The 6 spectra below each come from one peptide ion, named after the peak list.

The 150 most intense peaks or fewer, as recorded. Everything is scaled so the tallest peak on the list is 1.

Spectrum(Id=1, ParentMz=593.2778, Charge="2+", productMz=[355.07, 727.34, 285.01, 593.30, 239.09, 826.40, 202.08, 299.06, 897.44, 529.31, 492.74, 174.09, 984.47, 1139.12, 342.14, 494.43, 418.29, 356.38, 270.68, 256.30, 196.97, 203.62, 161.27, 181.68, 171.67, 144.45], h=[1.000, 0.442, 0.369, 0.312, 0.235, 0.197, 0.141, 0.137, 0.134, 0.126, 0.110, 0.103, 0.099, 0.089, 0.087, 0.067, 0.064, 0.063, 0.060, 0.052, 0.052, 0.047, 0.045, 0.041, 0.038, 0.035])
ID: NSSAVEQDHAK
Conf.: probable
Calculated mass: 1184.5422 Da
Explained intensity: 32%
Protein: CDKN2A-interacting protein (CDKN2AIP, Q9NXV6)
Position in protein: 150-160
Measured neutral mass: 1184.541 Da
Order not fixed by the main ion series: N1-S2, E6-K11
Peak labels:
y6 727.34
y7 826.40
b2 202.08
y8 897.44
y9++ 492.74
a2 174.09
y9 984.47
b4-H2O 342.14

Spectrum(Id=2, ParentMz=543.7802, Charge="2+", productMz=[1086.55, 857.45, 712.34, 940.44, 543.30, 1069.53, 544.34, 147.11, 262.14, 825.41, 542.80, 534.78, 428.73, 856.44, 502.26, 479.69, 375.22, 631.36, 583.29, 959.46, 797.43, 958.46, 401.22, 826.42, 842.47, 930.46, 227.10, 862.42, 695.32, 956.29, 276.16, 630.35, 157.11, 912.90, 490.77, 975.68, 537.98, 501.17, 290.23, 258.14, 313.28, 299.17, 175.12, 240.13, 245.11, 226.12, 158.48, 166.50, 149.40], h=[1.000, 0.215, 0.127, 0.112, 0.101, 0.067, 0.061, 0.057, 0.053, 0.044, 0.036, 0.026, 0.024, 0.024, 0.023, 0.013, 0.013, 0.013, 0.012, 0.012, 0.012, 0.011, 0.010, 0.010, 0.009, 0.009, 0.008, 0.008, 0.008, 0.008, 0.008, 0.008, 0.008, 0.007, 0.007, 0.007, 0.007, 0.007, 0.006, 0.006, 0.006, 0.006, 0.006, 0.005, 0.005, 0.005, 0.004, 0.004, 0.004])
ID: RPANSGELDK
Conf.: probable
Calculated mass: 1085.5465 Da
Explained intensity: 66%
Protein: Death-inducer obliterator 1 (DIDO1, Q9BTC0)
Position in protein: 1201-1210
Measured neutral mass: 1085.546 Da
Order not fixed by the main ion series: P2-G6
Peak labels:
p 1086.55
b7 712.34
b9 940.44
y1 147.11
y2 262.14
b8 825.41
p-H2O++ 534.78
y3 375.22
b6 583.29
a8 797.43
y9 930.46
b7-NH3 695.32
y2-NH3 245.11

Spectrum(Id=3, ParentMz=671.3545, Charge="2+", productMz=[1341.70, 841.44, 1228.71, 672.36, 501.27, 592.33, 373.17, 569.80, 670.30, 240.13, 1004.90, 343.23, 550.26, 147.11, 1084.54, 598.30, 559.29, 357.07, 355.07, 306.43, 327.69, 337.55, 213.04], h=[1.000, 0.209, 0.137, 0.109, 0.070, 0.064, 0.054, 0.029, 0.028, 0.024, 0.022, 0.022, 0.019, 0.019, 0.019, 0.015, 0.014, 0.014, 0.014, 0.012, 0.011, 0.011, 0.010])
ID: KEDKPEGQSPVK
Conf.: probable
Calculated mass: 1340.6936 Da
Explained intensity: 73%
Protein: (E3-independent) E2 ubiquitin-conjugating enzyme (UBE2O, Q9C0C9)
Position in protein: 888-899
Measured neutral mass: 1340.694 Da
Order not fixed by the main ion series: K1-D3, P5-S9, P10-V11
Peak labels:
p 1341.70
y8 841.44
b4 501.27
b3 373.17
b2-H2O 240.13
y3 343.23
y1 147.11
b11++ 598.30

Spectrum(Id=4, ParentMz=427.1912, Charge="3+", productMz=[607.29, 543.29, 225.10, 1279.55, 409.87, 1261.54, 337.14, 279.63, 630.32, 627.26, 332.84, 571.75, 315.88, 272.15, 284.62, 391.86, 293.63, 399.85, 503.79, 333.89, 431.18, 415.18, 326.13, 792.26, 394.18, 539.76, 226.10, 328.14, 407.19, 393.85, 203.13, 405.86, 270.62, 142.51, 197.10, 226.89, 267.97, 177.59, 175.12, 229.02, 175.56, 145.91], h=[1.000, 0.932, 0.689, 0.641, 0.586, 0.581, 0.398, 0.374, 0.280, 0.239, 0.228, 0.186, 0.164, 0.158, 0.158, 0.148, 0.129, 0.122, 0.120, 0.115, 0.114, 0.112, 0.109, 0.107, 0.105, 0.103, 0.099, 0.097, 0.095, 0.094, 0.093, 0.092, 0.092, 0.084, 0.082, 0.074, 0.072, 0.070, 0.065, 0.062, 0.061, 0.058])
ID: HSHSHSPM[Oxidation]STR
Conf.: secure
Calculated mass: 1278.5524 Da
Explained intensity: 54%
Protein: Transformer-2 protein homolog beta (TRA2B, P62995)
Position in protein: 94-104
Measured neutral mass: 1278.552 Da
Order not fixed by the main ion series: H3-H5, P7-T10
Peak labels:
y5 607.29
y5-CH4SO 543.29
b2 225.10
p 1279.55
b6++ 337.14
y6-CH4SO 630.32
y10++ 571.75
b5-H2O++ 284.62
b5++ 293.63
b4-H2O 431.18
y10-CH4SO++ 539.76
b6-H2O++ 328.14
y7-H2O++ 407.19
a2 197.10
y1 175.12

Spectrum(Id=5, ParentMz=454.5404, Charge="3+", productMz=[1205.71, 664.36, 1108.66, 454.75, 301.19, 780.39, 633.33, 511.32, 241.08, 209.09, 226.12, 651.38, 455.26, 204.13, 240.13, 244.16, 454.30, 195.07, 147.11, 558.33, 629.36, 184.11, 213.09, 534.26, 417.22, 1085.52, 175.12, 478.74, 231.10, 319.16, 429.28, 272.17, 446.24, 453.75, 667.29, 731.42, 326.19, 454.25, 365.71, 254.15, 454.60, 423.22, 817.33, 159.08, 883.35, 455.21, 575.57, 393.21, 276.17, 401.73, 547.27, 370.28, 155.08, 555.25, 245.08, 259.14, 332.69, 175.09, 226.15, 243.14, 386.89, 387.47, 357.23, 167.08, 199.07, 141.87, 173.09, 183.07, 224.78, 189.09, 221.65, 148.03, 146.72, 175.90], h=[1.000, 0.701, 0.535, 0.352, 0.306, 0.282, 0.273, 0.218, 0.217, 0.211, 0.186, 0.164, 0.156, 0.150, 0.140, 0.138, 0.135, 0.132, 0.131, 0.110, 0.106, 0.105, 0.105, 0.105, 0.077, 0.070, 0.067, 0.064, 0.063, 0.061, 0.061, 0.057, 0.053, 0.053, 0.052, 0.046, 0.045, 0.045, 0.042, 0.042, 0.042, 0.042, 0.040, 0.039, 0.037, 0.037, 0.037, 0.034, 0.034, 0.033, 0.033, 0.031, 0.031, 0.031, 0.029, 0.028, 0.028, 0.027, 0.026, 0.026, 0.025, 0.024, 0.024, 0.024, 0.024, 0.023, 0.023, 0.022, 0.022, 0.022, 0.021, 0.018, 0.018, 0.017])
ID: EEEEDTAEKPGK
Conf.: secure
Calculated mass: 1360.5994 Da
Explained intensity: 17%
Protein: Mediator of DNA damage checkpoint protein 1 (MDC1, Q14676)
Position in protein: 1841-1852
Measured neutral mass: 1360.599 Da
Order not fixed by the main ion series: none
Peak labels:
y3 301.19
b2-H2O 241.08
y2 204.13
y1 147.11
y5 558.33
y6 629.36
y10-H2O 1085.52
y9-H2O++ 478.74
a2 231.10
y4 429.28
y7++ 365.71
y8++ 423.22

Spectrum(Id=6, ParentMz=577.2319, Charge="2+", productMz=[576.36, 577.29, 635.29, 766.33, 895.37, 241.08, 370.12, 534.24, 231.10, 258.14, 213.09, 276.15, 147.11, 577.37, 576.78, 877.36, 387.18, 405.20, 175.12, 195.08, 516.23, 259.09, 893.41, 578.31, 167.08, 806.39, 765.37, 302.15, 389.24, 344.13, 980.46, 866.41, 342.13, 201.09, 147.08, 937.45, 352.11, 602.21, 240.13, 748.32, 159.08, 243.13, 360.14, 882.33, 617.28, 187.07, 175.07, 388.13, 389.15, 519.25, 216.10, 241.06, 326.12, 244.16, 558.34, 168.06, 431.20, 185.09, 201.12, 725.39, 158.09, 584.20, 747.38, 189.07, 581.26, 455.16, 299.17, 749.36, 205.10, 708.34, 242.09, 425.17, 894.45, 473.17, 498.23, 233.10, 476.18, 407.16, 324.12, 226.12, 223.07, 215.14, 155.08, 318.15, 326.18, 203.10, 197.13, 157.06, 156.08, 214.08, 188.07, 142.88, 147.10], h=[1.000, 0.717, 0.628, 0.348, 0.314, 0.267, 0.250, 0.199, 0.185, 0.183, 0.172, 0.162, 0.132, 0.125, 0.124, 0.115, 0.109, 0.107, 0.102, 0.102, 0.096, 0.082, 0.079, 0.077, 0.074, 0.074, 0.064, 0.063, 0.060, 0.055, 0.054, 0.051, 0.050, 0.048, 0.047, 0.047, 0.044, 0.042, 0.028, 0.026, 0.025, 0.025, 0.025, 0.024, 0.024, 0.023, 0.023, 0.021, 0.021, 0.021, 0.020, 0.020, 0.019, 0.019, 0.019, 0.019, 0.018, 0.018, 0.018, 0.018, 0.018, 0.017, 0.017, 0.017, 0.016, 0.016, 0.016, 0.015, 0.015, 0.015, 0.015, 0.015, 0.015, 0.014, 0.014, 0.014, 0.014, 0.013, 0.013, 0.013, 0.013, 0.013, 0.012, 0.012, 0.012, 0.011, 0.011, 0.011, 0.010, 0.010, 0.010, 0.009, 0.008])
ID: EEEMTEEEK
Conf.: secure
Calculated mass: 1152.4492 Da
Explained intensity: 46%
Protein: Transcription elongation regulator 1 (TCERG1, O14776)
Position in protein: 508-516
Measured neutral mass: 1152.449 Da
Order not fixed by the main ion series: none
Peak labels:
y5 635.29
y6 766.33
y7 895.37
b2-H2O 241.08
b3-H2O 370.12
y4 534.24
a2 231.10
y2-H2O 258.14
y2 276.15
y1 147.11
y7-H2O 877.36
y3-H2O 387.18
y3 405.20
y4-H2O 516.23
b2 259.09
b5-H2O 602.21
y6-H2O 748.32
a3 360.14
y5-H2O 617.28
b3 388.13
internal-MT-CO 205.10
b2-H2O iso1 242.09
internal-MT 233.10
y5++ 318.15

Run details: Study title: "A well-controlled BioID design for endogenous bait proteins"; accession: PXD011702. This sample is of Homo sapiens origin. Protease used: trypsin. Data were collected on Q Exactive. Fragments with a clear isotope pattern were recalculated as singly charged ions.